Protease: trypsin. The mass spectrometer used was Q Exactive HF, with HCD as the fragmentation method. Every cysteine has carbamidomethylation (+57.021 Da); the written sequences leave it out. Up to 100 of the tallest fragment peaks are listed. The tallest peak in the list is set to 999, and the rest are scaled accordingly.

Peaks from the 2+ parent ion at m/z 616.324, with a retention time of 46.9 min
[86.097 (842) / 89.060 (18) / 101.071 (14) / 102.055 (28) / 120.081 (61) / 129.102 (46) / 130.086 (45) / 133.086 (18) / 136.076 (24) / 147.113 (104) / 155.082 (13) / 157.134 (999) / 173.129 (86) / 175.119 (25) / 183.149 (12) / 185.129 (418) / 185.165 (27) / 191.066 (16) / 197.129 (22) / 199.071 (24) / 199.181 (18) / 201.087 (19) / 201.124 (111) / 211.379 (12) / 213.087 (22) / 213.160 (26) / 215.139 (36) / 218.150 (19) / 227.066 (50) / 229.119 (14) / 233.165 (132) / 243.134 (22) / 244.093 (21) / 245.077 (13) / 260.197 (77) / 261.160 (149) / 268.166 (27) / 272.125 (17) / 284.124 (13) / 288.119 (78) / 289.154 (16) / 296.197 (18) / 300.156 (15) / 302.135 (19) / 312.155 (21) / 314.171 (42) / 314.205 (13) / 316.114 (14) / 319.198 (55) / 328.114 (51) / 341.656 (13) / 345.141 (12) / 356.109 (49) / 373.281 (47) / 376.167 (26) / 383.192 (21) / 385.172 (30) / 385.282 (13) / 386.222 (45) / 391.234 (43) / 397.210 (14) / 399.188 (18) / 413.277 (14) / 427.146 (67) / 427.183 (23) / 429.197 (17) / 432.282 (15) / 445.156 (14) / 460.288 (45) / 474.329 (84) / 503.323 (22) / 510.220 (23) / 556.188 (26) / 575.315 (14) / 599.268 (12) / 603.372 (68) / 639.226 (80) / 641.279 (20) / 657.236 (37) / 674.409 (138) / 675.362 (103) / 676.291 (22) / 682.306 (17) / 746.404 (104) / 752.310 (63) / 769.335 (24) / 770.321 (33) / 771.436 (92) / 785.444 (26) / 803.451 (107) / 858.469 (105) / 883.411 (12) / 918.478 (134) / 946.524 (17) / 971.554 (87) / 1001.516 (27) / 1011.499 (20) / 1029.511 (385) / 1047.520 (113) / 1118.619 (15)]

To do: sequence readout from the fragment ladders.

Charge 2+ and m/z 616.324 put the neutral mass of the precursor at 1230.633 Da.

Here is the y series, read from the C-terminus and starting from water plus a proton (19.018):
y1 147.113: +128.095 = K
y2 260.197: +113.084 = L/I
y3 373.281: +113.084 = L/I
y4 474.329: +101.048 = T
y5 603.372: +129.043 = E
y6 674.409: +71.037 = A
y7 803.451: +129.042 = E
y8 918.478: +115.027 = D
y9 1047.520: +129.042 = a gap consistent with E
From: last y ion; to: whole peptide (MH+); difference: 184.12 = a gap, perhaps A + L/I

b ladder, starting at 1.007 for a proton, read from the N-terminus:
b2 185.129: +184.122 = a gap, perhaps A + L/I
b3 314.171: +129.042 = a gap consistent with E
b4 429.197: +115.026 = D

These singly charged ions give only part of the sequence: <gap 184.122><gap 129.042>DEAETLLK. Mass does not tell L from I, so L stands for either.

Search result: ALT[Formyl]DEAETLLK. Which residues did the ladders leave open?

- AL: calculated 184.121, observed 184.122
- T[Formyl]: calculated 129.043, observed 129.042
The whole peptide comes to 1230.634 Da, against 1230.633 measured.

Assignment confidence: 90%
Fragment assignments: 157.13 -> a2, 86.10 -> imm L/I, 185.13 -> b2, 1029.51 -> y9-H2O, 674.41 -> y6, 918.48 -> y8, 1047.52 -> y9, 803.45 -> y7, 147.11 -> y1, 474.33 -> y4, 260.20 -> y2, 603.37 -> y5, 227.07 -> int T[Formyl]D-H2O, 373.28 -> y3, 129.10 -> y1-H2O, 130.09 -> y1-NH3, 314.17 -> b3, 215.14 -> int TL, 102.06 -> imm E, 785.44 -> y7-H2O, 197.13 -> int TL-H2O, 243.13 -> int LT[Formyl], 302.14 -> int AET, 201.09 -> int EA, 429.20 -> b4, 316.11 -> int DEA, 445.16 -> int T[Formyl]DEA, 245.08 -> int T[Formyl]D, 284.12 -> int AET-H2O